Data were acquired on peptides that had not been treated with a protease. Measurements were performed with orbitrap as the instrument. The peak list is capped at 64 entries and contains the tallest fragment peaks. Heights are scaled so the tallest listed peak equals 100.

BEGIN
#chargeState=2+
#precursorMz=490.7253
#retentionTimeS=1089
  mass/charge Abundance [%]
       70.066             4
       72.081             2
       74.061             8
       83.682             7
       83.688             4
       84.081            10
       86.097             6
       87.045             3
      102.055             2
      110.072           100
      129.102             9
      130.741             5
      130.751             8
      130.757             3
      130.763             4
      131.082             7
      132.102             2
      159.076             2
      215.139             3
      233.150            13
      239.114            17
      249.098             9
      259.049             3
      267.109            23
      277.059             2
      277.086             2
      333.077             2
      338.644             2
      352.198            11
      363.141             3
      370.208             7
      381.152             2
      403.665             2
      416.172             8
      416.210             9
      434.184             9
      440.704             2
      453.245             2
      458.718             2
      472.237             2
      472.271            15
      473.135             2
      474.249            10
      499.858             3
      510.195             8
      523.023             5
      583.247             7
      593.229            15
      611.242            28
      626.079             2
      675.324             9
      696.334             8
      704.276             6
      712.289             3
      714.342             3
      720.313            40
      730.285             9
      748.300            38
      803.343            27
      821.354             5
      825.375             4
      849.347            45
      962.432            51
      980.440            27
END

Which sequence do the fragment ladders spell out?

The precursor is at m/z 490.7253, its charge is 2+, and its neutral mass is 979.436 Da.

y ladder as read from the C-terminus, with water plus a proton (19.018) as the base:
y1 132.102: +113.084 = L/I
y2 233.150: +101.048 = T
y3 370.208: +137.058 = H
y? 714.342: +344.134 = a gap, not read here
Step from the last y ion to MH+: 266.10 = maybe E + H; order not shown

b ions, from the N-terminus, starting at a proton (1.007):
b2 267.109: +266.102 = maybe E + H; order not shown
b3 381.152: +114.043 = N
b4 510.195: +129.043 = E
b5 611.242: +101.047 = T
b6 748.300: +137.058 = H
b7 849.347: +101.047 = T
Subtract the last b ion from the whole peptide (MH+, less water): 113.09 = L/I

Sequence with mass gaps: <gap 266.102>NETHTL. I and L are not distinguished.

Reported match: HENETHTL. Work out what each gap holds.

HE accounts for the 266.102 gap (calc. 266.102).
Whole peptide: calculated 979.436 Da, measured 979.436.

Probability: 99%
Ions assigned: Imm-T (74.061); Imm-L/I (86.097); Imm-E (102.055); Imm-H (110.072); y1 (132.102); y2-H2O (215.139); y2 (233.150); a2 (239.114); b2-H2O (249.098); b2 (267.109); y3-H2O (352.198); b3-H2O (363.141); y3 (370.208); b3 (381.152); b7-H2O(2+) (416.172); y4-H2O (453.245); b4 (510.195); a5 (583.247); b5-H2O (593.229); b5 (611.242); y6-H2O (696.334); y6 (714.342); b6-H2O (730.285); b6 (748.300); a7 (821.354); y7-H2O (825.375); b7 (849.347); precursor (980.440)